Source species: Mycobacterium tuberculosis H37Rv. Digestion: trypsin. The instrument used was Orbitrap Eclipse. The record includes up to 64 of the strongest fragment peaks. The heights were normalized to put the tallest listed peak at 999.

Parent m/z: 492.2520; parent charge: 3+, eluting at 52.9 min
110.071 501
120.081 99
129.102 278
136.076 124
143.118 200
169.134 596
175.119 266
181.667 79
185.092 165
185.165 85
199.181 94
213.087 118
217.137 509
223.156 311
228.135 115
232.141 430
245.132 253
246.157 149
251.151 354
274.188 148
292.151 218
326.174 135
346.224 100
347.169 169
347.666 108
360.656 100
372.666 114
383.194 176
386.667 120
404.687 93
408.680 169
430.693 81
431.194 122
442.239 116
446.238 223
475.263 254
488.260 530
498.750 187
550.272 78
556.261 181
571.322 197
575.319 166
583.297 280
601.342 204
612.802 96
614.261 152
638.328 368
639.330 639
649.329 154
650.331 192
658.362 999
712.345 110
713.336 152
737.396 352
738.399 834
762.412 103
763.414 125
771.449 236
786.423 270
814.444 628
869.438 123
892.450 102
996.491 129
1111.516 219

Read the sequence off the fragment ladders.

Neutral precursor mass: 1473.734 Da, from m/z 492.2520 at charge 3+.

The y-ion series, read from the C-terminus, with a start of 19.018 (water plus a proton):
y1 175.119: +156.101 = R
y2 232.141: +57.022 = G
y3 347.169: +115.028 = D
y4 446.238: +99.069 = V
y5 583.297: +137.059 = H
y6 712.345: +129.048 = E
y 996.491: +284.146 = possibly F + H, or Q + R (order not shown)
y 1111.516: +115.025 = D
Subtract the last y ion from the whole peptide (MH+): 363.23 = unidentified residues

In the b series, reading runs from the N-terminus and begins at a proton (1.007):
b2 251.151: +250.144 = possibly H + L/I (order not shown)
b 650.331: +399.180 = unidentified residues
b 763.414: +113.083 = L/I
b 892.450: +129.036 = E

From b 251.151, y 1111.516 and the neutral mass: 113.08 = L/I
From b 650.331, y 996.491 and the neutral mass: 171.07 = possibly G + N (order not shown)

Putting the steps together: [gap 250.144]LD[gap 171.07]LEHVDGR. This is not a full sequence. L = Leu or Ile.

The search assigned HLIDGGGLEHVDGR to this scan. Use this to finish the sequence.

Gap 250.144 -> HL (250.143)
Gap 171.07 -> GGG (171.064)
The peptide's calculated mass is 1473.732 Da.

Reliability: near certain, 99%
Interpreted peaks: [(110.071, "immonium H"), (232.141, "y2"), (251.151, "b2"), (223.156, "a2"), (583.297, "y5"), (175.119, "y1"), (446.238, "y4"), (1111.516, "y11"), (292.151, "y5^2"), (650.331, "b7"), (498.750, "y10^2"), (556.261, "y11^2"), (347.169, "y3"), (996.491, "y10"), (763.414, "b8"), (228.135, "int. GGL"), (712.345, "y6"), (347.666, "y6-H2O^2"), (892.450, "b9"), (346.224, "b3-H2O"), (612.802, "y12^2")]
Likely interfering peptide: DPLGIGAANR, 2+, precursor 492.27. Ions: b2 213.087, b3 326.174, b4 383.194, y5 488.260, y6 601.342, y7 658.362, y8 771.449